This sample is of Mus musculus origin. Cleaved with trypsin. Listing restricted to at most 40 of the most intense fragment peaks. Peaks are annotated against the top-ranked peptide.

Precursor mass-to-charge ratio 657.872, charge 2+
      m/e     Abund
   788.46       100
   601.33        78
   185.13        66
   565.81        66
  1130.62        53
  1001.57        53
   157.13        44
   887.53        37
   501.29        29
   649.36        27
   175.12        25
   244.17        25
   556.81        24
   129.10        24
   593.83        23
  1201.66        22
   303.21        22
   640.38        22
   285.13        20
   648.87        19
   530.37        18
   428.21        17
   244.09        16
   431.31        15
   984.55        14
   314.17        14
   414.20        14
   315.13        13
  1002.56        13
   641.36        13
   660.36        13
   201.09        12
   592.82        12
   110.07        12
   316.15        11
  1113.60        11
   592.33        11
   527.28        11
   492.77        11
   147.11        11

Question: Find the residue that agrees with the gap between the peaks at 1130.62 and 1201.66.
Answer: With a residue mass of 71.04, alanine (A) matches the gap of 71.04.

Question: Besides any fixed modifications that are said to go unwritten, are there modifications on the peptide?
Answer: The answer is no.

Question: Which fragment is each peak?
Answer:
y1: 147.11
y2: 303.21
y3: 431.31
y4: 530.37
y6: 788.46
y7: 887.53
y8: 1001.57
y8++: 501.29
y9: 1130.62
y9++: 565.81
y10: 1201.66
y10++: 601.33
b2: 185.13
b3: 314.17
b4: 428.21
b5: 527.28
y1-H2O: 129.10
y8-NH3: 984.55
y8-NH3++: 492.77
y9-NH3: 1113.60
y9-H2O++: 556.81
y10-H2O++: 592.33
y10-NH3++: 592.82
a2: 157.13
p-H2O++: 648.87
p-NH3++: 649.36
int(AE): 201.09
int(EN): 244.09
int(AEN): 315.13
int(AENV): 414.20

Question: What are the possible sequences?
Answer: {"IAENVEEVKRK": "99%"}